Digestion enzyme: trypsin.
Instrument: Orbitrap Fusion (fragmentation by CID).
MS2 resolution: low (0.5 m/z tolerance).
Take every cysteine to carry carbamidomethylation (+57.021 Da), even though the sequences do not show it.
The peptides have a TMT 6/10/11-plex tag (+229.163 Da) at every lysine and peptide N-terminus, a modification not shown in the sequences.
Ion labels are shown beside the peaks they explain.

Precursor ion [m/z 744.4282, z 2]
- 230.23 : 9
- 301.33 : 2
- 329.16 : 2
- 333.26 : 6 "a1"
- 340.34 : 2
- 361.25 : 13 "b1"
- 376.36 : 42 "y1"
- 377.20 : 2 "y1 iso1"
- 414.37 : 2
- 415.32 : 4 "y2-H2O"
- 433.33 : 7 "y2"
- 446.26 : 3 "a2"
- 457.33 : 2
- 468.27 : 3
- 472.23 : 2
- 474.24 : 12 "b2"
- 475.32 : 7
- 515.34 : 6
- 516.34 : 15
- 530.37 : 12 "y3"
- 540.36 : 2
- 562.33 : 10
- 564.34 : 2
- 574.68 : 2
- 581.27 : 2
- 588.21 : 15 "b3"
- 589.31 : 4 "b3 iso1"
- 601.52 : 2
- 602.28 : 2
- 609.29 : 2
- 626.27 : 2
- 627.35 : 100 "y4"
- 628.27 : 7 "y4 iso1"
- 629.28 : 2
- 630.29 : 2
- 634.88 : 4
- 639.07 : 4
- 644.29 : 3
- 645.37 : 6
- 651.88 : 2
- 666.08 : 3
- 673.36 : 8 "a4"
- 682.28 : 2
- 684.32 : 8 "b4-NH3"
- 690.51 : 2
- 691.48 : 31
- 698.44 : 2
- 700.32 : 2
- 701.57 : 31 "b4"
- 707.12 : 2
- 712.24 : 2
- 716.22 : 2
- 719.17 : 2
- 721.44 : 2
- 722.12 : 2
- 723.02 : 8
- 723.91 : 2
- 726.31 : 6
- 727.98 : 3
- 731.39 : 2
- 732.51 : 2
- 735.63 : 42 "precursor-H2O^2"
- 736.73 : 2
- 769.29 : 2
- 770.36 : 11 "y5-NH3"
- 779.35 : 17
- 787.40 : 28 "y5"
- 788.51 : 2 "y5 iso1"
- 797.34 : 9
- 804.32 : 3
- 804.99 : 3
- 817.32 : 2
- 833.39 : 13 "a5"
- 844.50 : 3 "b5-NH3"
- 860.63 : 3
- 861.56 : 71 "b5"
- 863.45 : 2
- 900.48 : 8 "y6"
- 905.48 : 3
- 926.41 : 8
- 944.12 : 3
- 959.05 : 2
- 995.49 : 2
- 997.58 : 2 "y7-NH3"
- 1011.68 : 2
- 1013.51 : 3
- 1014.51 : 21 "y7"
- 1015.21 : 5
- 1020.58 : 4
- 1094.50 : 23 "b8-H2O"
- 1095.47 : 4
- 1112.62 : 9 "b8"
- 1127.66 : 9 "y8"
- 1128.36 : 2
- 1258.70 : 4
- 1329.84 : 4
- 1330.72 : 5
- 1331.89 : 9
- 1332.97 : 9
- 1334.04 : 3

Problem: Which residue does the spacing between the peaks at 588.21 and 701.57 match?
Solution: Difference 113.36, in line with leucine or isoleucine (L/I) (residue mass 113.08).

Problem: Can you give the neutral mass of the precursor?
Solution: Multiplying (m/z − 1.00728) by 2 gives a neutral mass of 1486.842 Da.

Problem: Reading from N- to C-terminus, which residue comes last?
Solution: Lysine, i.e. K.

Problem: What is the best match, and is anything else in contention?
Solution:
1) MINLCPPGK - very high, 99%

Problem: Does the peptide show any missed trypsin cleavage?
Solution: None were missed.

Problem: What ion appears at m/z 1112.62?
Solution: Ion: b8. m/z: 1112.62. Corresponds to the first 8 residues (MINLCPPG), charge 1+.

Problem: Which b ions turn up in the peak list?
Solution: b1, b2, b3, b4, b5 and b8.

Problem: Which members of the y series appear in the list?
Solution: y1, y2, y3, y4, y5, y6, y7 and y8.